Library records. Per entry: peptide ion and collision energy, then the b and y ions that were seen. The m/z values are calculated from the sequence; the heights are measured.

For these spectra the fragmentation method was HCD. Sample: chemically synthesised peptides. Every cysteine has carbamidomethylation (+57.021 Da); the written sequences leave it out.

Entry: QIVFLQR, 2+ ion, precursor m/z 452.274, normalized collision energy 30
175.119   0.110 (y1)
242.150   0.090 (b2)
282.169   0.030 (y4^2)
303.178   0.170 (y2)
331.703   0.010 (y5^2)
341.218   0.030 (b3)
416.262   0.400 (y3)
563.330   0.790 (y4)
662.398   1.000 (y5)
775.482   0.050 (y6)

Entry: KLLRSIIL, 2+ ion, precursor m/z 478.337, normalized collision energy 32
132.102   0.330 (y1)
242.186   0.040 (b2)
245.186   0.210 (y2)
256.189   0.020 (b4^2)
299.705   0.050 (b5^2)
355.270   0.020 (b3)
356.247   0.490 (b6^2)
412.789   0.370 (b7^2)
511.371   0.070 (b4)
598.404   0.160 (b5)
601.403   0.140 (y5)
711.488   0.860 (b6)
714.487   0.910 (y6)
824.572   0.360 (b7)
827.571   1.000 (y7)

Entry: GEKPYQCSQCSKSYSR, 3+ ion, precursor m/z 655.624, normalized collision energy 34
175.119   0.090 (y1)
187.071   0.050 (b2)
262.151   0.060 (y2)
315.166   0.020 (b3)
320.674   0.010 (y5^2)
352.174   0.010 (b6^2)
412.219   0.020 (b4)
425.214   0.100 (y3)
444.206   0.040 (y7^2)
512.246   0.360 (y4)
551.751   0.060 (y9^2)
575.282   0.020 (b5)
631.766   0.160 (y10^2)
640.341   0.130 (y5)
695.796   0.200 (y11^2)
703.341   0.030 (b6)
727.373   0.210 (y6)
777.327   0.270 (y12^2)
825.854   1.000 (y13^2)
863.372   0.020 (b7)
887.404   0.250 (y7)
889.901   0.060 (y14^2)
950.404   0.010 (b8)
1015.463   0.100 (y8)
1078.462   0.020 (b9)
1102.495   0.200 (y9)
1262.525   0.240 (y10)
1390.584   0.120 (y11)
1553.647   0.030 (y12)

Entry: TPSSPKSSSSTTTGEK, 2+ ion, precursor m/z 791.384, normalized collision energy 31
147.113   0.190 (y1)
199.108   0.220 (b2)
276.155   0.050 (y2)
286.140   0.060 (b3)
333.177   0.260 (y3)
373.172   0.380 (b4)
434.225   0.260 (y4)
535.272   0.060 (y5)
605.302   0.560 (y12^2)
636.320   0.060 (y6)
648.818   0.410 (y13^2)
685.352   0.040 (b7)
692.334   0.550 (y14^2)
718.331   0.160 (b15^2)
723.352   0.140 (y7)
740.860   0.980 (y15^2)
897.416   0.240 (y9)
984.448   0.340 (y10)
1112.543   0.150 (y11)
1148.543   0.080 (b12)
1209.596   1.000 (y12)
1249.591   0.050 (b13)
1296.628   0.140 (y13)
1383.660   0.260 (y14)
1435.655   0.070 (b15)

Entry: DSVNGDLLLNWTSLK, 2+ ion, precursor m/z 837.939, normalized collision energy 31
147.113   0.190 (y1)
203.066   0.350 (b2)
260.197   0.110 (y2)
302.135   0.130 (b3)
347.229   0.430 (y3)
416.178   0.060 (b4)
448.277   0.430 (y4)
473.199   0.090 (b5)
588.226   0.070 (b6)
634.356   0.390 (y5)
687.375   0.010 (y12^2)
701.310   0.060 (b7)
748.399   0.770 (y6)
814.394   0.050 (b8)
861.483   1.000 (y7)
927.478   0.020 (b9)
974.567   0.670 (y8)
1087.651   0.380 (y9)
1202.678   0.160 (y10)
1227.600   0.020 (b11)
1259.699   0.390 (y11)
1373.742   0.380 (y12)
1472.811   0.020 (y13)

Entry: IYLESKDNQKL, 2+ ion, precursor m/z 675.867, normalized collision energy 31
260.197   0.130 (y2)
277.155   1.000 (b2)
502.298   0.130 (y4)
537.793   0.200 (y9^2)
610.320   0.100 (b10^2)
617.325   0.110 (y5)
619.325   0.280 (y10^2)
832.452   0.420 (y7)
961.495   0.610 (y8)
963.478   0.090 (b8)
1074.579   0.830 (y9)
1237.642   0.140 (y10)